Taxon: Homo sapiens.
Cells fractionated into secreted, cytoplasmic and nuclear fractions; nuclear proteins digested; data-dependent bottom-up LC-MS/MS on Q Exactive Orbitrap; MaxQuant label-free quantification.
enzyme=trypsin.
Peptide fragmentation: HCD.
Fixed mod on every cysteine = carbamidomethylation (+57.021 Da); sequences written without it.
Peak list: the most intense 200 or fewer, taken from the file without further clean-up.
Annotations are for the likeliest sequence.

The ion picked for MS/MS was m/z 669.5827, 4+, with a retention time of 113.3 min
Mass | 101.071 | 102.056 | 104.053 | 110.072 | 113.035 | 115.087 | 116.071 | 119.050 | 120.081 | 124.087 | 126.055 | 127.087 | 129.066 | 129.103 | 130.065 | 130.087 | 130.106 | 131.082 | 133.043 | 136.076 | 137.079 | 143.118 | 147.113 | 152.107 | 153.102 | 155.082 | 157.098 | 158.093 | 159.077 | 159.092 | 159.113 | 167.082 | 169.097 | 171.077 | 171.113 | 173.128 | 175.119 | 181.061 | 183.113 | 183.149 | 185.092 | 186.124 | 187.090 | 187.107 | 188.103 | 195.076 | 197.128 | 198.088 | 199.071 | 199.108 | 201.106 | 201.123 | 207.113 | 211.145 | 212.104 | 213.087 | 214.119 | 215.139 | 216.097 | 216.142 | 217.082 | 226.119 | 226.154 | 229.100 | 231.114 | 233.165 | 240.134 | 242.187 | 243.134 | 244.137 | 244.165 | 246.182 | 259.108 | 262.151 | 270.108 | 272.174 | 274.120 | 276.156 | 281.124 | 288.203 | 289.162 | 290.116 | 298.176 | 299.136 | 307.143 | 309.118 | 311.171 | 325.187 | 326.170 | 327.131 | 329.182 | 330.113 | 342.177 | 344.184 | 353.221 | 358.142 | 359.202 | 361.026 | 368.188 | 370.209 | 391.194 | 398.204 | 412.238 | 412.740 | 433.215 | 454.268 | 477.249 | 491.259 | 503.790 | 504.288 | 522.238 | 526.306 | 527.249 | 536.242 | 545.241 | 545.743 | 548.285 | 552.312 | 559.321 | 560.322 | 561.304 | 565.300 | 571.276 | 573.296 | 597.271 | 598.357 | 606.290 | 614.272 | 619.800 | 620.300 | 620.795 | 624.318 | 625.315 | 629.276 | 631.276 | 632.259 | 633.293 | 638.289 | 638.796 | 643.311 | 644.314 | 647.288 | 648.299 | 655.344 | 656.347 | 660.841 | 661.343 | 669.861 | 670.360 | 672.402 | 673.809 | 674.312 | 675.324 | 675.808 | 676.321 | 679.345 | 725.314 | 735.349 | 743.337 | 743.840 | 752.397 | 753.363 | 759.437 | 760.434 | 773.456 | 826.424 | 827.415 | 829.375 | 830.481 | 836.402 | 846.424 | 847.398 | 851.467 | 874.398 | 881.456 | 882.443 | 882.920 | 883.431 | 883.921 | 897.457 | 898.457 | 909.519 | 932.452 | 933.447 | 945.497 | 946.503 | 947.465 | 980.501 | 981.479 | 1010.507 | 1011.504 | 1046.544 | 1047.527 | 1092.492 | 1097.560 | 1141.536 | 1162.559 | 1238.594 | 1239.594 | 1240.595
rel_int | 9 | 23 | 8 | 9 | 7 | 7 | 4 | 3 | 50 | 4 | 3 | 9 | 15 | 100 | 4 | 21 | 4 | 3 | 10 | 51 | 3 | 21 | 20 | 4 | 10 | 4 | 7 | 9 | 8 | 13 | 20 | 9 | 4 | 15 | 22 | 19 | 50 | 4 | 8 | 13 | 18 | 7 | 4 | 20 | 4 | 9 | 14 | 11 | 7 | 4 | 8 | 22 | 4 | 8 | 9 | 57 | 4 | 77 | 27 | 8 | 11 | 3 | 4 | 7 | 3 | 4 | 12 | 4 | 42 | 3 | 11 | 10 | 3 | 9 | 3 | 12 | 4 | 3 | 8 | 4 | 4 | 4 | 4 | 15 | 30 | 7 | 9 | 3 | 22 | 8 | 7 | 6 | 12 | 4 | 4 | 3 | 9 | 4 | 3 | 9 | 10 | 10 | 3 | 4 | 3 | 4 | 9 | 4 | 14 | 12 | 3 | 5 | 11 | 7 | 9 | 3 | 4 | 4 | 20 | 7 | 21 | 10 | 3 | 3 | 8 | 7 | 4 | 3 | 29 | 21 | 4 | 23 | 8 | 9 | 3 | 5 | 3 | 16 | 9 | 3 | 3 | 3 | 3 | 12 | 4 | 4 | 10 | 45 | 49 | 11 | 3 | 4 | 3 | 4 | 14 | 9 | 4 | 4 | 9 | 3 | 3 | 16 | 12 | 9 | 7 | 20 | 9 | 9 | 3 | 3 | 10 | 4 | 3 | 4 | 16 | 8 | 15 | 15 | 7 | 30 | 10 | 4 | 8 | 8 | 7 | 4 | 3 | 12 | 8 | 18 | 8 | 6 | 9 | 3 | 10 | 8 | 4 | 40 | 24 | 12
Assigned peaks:
y1	147.113
y2	307.143
y4	477.249
y5	624.318
y6	753.363
y7	881.456
y8	1010.507
y9	1141.536
y9++	571.276
y10	1238.594
y10++	619.800
y15++	882.920
b2	243.134
b3	344.184
b10++	548.285
y1-H2O	129.103
y1-NH3	130.087
y2-NH3	290.116
y6-H2O	735.349
y11-NH3++	675.808
y15-NH3++	874.398
b3-H2O	326.170
a2	215.139
internal-PSN-H2O	281.124
internal-PSN	299.136
internal-NPD	327.131
internal-EPM	358.142
internal-PSNV	398.204
internal-PDIK	454.268
internal-PSNVE	527.249
imm. E	102.056
imm. M	104.053
imm. F	120.081
imm. C(cam)	133.043
y1-H2O iso1	130.106
a2 iso1	216.142
b2 iso1	244.137
y10++ iso1	620.300
y8 iso1	1011.504
y10 iso1	1239.594
y10 iso2	1240.595
Assignment: LETNPDIKPSNVEPMEKEFGLCK 99%
Precursor mass error: +1.3 ppm; Protein: Guanine nucleotide-binding protein-like 3 (GNL3, Q9BVP2); Location: 92-114; Measured neutral mass: 2674.302 Da